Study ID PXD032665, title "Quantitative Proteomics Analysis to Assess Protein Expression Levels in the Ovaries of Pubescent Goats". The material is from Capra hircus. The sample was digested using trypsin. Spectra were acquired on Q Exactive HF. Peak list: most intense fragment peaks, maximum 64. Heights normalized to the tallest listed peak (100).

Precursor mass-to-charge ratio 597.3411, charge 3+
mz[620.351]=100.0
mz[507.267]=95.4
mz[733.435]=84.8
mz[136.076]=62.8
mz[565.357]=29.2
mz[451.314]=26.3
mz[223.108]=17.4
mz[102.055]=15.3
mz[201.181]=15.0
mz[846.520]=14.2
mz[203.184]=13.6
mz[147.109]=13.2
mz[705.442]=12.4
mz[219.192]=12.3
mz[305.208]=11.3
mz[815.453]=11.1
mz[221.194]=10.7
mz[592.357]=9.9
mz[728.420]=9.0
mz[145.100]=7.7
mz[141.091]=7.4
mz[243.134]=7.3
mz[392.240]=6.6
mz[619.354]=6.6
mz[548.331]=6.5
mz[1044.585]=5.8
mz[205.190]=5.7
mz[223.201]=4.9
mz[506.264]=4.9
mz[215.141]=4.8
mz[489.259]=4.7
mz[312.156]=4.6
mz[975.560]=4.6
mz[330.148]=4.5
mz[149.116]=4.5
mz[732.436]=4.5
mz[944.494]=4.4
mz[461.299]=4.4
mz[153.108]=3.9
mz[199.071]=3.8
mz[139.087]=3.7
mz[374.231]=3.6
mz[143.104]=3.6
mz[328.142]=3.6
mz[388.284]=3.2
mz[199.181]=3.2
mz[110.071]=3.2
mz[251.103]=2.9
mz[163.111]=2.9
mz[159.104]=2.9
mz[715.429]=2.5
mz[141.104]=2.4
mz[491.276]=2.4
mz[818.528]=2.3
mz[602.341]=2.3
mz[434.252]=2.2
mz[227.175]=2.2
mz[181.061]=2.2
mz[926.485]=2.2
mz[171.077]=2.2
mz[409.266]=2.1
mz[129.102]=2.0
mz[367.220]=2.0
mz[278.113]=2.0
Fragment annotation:
y1 +K(itraq8): 451.31
y2 +N: 565.36
y3 +Y: 728.42
y4 +S: 815.45
y5 +E: 944.49
b1 +(itraq8)-S: 392.24
b2 +D: 507.27
b3 +L: 620.35
b4 +L: 733.44
b5 +L: 846.52
b6 +E: 975.56
y2-NH3: 548.33
y5-H2O: 926.49
b2-H2O: 489.26
b3-H2O: 602.34
b4-H2O: 715.43
b7-H2O: 1044.59
a3: 592.36
a4: 705.44
a5: 818.53
int LL-CO: 199.18
int SY-CO: 223.11
int LL: 227.18
int LE: 243.13
int SY: 251.10
int YN: 278.11
Imm-E: 102.06
Imm-Y: 136.08
cleaved tag: 305.21
Shortlist:
1) (itraq8)-SDLLLESYNK(itraq8)	almost certain, 99%
PTMs: an iTRAQ 8-plex tag on the N-terminus and an iTRAQ 8-plex tag on K10 | Elemental formula: C66[13C]14H132N18[15N]2O25 | Explained intensity: 76% | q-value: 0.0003 | Stretches of unproven order: none